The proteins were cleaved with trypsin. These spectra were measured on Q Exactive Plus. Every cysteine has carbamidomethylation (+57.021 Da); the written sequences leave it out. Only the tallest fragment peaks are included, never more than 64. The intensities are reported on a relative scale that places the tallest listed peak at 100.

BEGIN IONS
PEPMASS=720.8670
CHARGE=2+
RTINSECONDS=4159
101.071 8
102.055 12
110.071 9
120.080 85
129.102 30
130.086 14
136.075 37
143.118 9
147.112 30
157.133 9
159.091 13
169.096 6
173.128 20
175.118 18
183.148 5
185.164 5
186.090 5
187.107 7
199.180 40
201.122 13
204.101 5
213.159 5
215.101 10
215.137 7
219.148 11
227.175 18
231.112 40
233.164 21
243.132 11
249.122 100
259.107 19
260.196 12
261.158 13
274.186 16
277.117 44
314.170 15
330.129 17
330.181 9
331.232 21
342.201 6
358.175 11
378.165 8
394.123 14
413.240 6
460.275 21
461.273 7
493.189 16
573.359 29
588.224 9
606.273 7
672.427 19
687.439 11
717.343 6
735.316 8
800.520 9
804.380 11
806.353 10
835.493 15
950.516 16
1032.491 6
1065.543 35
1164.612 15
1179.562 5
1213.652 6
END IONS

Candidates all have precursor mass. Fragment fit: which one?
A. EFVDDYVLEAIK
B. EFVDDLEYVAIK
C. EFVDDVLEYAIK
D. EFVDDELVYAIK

Candidate A.

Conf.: firm
What each peak is:
249.12 → a2
120.08 → imm. F
277.12 → b2
136.08 → imm. Y
1065.54 → y9
147.11 → y1
129.10 → y1-H2O
573.36 → y5
331.23 → y3
460.28 → y4
672.43 → y6
259.11 → b2-H2O
330.13 → internal-VDD
493.19 → internal-VDDY
950.52 → y8
314.17 → internal-LEA
835.49 → y7
1164.61 → y10
130.09 → y1-NH3
394.12 → internal-DDY
102.06 → a1
260.20 → y2
358.18 → b3-H2O
243.13 → internal-LE
215.10 → internal-VD
588.22 → b5-H2O
378.17 → internal-DYV
187.11 → internal-VD-CO
215.14 → internal-LE-CO
342.20 → internal-VLE
213.16 → internal-VL
185.16 → internal-VL-CO
Likely interfering peptide: LLEGNLIILNSLK (2+, m/z 720.45): b2 227.18, b4 413.24, y4 461.27, y6 687.44, y7 800.52